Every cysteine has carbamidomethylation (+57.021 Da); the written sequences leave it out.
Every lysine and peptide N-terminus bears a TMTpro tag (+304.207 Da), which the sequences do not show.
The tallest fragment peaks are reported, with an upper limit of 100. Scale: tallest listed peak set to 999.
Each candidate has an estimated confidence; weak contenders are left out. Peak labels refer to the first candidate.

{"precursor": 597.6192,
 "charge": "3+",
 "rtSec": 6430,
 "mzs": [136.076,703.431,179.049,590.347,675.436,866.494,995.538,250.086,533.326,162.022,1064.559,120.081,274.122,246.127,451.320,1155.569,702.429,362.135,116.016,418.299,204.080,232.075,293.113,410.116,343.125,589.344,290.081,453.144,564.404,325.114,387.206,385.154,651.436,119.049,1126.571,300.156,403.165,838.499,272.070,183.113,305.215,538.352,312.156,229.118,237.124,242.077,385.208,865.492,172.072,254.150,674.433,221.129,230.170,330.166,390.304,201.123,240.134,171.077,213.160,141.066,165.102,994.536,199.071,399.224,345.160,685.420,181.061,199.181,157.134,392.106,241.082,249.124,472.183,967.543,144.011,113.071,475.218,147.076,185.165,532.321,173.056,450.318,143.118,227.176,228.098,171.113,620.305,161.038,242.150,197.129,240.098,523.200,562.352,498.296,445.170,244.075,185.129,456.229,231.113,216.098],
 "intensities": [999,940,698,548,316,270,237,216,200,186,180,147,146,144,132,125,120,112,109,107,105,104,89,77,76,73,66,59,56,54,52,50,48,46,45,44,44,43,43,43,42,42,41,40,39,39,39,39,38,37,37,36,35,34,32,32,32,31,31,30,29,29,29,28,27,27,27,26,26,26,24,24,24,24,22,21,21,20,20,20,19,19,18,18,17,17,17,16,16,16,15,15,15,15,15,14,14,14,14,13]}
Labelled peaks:
* 179.049 = y1
* 250.086 = y2
* 410.116 = y3
* 523.200 = y4
* 418.299 = b1
* 533.326 = b2
* 590.347 = b3
* 703.431 = b4
* 866.494 = b5
* 995.538 = b6
* 1155.569 = b7
* 161.038 = y1-H2O
* 232.075 = y2-H2O
* 392.106 = y3-H2O
* 685.420 = b4-H2O
* 390.304 = a1
* 562.352 = a3
* 675.436 = a4
* 838.499 = a5
* 967.543 = a6
* 143.118 = internal GL-CO
* 171.113 = internal GL
* 173.056 = internal DG
* 199.181 = internal IL-CO
* 227.176 = internal IL
* 246.127 = internal CI-CO
* 272.070 = internal EC-H2O
* 274.122 = internal CI
* 290.081 = internal EC
* 293.113 = internal YE
* 345.160 = internal LCA
* 385.154 = internal ECI-H2O
* 387.206 = internal CIL
* 403.165 = internal ECI
* 453.144 = internal YEC
* 136.076 = imm. Y
* 305.215 = cleaved tag
ID: LDGLYECILCAC
Posterior probability: 0.99
PTMs: only the fixed ones
Monoisotopic mass: 1789.8374 Da
Intensity explained: 68%
Neutral mass: 1789.836 Da
Residues whose order the peaks leave open: none

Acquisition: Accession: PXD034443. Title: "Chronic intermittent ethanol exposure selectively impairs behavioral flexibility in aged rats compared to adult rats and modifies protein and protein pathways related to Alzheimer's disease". The material is from Rattus norvegicus. The sample: material: hippocampus; time: young adult (8 weeks old at start); tmt mix: ethanol gavage and water gavage rats; fraction: 4. Cleaved with trypsin. The peptides were measured on Q Exactive HF.